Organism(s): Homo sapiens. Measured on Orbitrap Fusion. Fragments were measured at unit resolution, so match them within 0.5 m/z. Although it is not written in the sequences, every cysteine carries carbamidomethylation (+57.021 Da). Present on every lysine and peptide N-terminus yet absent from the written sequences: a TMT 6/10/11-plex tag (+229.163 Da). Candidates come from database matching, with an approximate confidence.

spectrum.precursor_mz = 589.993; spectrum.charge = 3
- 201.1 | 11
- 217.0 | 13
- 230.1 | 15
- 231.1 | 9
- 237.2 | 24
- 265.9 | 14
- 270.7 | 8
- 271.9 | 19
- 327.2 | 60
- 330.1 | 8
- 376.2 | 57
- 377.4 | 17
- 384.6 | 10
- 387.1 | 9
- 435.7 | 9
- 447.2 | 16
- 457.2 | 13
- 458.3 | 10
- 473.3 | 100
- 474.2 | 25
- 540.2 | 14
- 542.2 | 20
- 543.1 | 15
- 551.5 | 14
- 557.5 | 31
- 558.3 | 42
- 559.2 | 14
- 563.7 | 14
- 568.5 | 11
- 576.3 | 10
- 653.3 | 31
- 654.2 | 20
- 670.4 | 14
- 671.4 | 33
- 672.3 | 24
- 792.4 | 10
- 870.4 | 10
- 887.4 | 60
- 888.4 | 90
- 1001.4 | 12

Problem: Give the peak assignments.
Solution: 376.2 y1 +K; 473.3 y2 +P; 237.2 y2^2; 384.6 y4^2 +QS[Phospho]; 457.2 b2 +NL; 558.3 b3 +T; 671.4 b4 +L; 887.4 b6 +TD; 542.2 y3-H3PO4; 670.4 y4-H3PO4; 653.3 b4-H2O; 870.4 b6-NH3; 540.2 b3-H2O or y7-H2O^2; 557.5 p-H3PO4^3; 377.4 y1 isotope; 474.2 y2 isotope; 559.2 b3 isotope

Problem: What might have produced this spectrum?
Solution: NLTLTDLQS[Phospho]PK (prob. 0.99)

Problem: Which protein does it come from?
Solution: 2-Hydroxyacid oxidase 2 (HAO2, Q9NYQ3), residues 176 to 186.

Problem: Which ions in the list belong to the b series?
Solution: b2, b3, b4 and b6.

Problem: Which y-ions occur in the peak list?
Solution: y1, y2 and y4.

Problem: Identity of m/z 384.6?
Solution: For m/z 384.6, the assignment is y4^2: the last 4 residues (QSPK), charge 2+.